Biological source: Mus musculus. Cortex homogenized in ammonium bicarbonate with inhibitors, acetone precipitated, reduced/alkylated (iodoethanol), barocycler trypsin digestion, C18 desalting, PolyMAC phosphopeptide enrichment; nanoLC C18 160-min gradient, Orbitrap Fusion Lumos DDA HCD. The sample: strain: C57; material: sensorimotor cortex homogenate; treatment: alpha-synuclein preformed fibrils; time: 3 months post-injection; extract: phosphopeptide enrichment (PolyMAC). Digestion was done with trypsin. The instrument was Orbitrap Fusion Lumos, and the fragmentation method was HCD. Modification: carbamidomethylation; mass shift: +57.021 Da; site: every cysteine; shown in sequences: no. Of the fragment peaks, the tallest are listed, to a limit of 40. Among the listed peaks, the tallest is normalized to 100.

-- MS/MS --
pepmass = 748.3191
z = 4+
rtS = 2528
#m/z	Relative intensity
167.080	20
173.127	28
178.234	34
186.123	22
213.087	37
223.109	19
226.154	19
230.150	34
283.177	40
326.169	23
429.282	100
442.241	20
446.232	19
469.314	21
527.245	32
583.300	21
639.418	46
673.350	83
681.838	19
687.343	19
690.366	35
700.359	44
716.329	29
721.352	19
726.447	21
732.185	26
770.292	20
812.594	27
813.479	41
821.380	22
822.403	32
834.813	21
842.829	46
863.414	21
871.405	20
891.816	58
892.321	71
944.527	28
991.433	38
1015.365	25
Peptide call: GRLDS(+79.97)SEMDHSENEDYTMSSPLPGKK
Assignment confidence: 35%
Next best: GRLDSS(+79.97)EMDHSENEDYTMSSPLPGKK - 30%; GRLDSSEMDHS(+79.97)ENEDYTMSSPLPGKK - 25%
The doubt is over which residue is modified.
Source protein: Sister chromatid cohesion protein PDS5 homolog B (Pds5b, Q4VA53); Position in protein: 1172-1197; Taxon: Mus musculus
Annotation for the first candidate: 283.177 PGK internal; 429.282 y4; 442.241 b4; 639.418 y6; 726.447 y7; 813.479 y8; 842.829 b15-H3PO4^2; 891.816 b15^2; 892.321 b15^2 iso1; 944.527 y9; 1015.365 b17-NH3^2